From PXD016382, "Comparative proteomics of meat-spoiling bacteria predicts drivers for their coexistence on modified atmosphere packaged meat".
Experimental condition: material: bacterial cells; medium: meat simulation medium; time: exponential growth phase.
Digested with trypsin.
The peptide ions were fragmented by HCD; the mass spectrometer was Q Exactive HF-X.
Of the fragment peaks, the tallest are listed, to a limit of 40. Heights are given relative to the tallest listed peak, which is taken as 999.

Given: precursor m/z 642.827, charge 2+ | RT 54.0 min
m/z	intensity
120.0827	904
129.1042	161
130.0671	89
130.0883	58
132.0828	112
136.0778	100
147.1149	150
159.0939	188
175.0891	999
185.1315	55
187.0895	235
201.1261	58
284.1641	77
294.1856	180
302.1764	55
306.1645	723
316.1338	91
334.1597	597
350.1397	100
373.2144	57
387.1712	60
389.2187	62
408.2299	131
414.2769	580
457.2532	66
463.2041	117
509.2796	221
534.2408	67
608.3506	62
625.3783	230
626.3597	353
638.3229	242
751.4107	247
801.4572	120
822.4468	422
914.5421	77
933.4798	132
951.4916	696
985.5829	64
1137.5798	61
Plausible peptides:
- FWEAIETNFK (prob. 0.99)
Molecular formula: C62H85N13O17
Intensity explained: 61%
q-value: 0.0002
Order taken from the database: none
Fragment matches: 120.0827 Imm-F; 129.1042 y1-H2O; 130.0883 y1-NH3; 147.1149 y1; 159.0939 Imm-W; 185.1315 internal AI; 294.1856 y2; 306.1645 a2; 316.1338 internal WE; 334.1597 b2; 387.1712 internal WEA; 408.2299 y3; 463.2041 b3; 509.2796 y4; 534.2408 b4; 638.3229 y5; 751.4107 y6; 822.4468 y7; 933.4798 y8-H2O; 951.4916 y8; 1137.5798 y9